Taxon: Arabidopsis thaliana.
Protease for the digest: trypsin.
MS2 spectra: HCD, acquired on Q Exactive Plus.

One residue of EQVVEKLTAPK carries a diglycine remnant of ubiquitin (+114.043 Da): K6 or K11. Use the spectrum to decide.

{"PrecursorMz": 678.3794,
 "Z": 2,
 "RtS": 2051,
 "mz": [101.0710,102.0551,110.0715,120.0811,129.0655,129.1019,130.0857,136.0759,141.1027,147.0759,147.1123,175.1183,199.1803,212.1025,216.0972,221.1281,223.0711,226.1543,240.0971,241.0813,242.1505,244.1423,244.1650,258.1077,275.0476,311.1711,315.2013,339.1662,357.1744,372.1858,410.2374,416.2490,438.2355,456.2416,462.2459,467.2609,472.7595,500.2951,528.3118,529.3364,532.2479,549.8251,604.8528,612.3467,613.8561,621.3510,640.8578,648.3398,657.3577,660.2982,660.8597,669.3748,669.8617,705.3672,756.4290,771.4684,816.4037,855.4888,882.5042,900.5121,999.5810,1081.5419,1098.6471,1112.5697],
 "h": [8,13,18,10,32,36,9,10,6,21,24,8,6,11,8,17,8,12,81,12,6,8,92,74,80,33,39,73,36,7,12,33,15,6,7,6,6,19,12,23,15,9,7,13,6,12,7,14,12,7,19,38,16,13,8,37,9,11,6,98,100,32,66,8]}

Putting the modification on K6 matches y2 at 244.1650, y3 at 315.2013 and y4 at 416.2490; putting it on K11 does not. The residue carrying it is K6: EQVVEK(+114.04)LTAPK.

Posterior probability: 99%
Labelled peaks:
147.1123 y1
244.1650 y2
315.2013 y3
416.2490 y4
529.3364 y5
771.4684 y6
900.5121 y7
999.5810 y8
500.2951 y8++
1098.6471 y9
549.8251 y9++
613.8561 y10++
258.1077 b2
357.1744 b3
456.2416 b4
129.1019 y1-H2O
130.0857 y1-NH3
226.1543 y2-H2O
882.5042 y7-H2O
604.8528 y10-H2O++
240.0971 b2-H2O
241.0813 b2-NH3
339.1662 b3-H2O
438.2355 b4-H2O
462.2459 b7-NH3++
102.0551 a1
669.3748 p-H2O++
669.8617 p-NH3++
372.1858 internal EK(+114.04)
528.3118 internal K(+114.04)LTA
101.0710 imm Q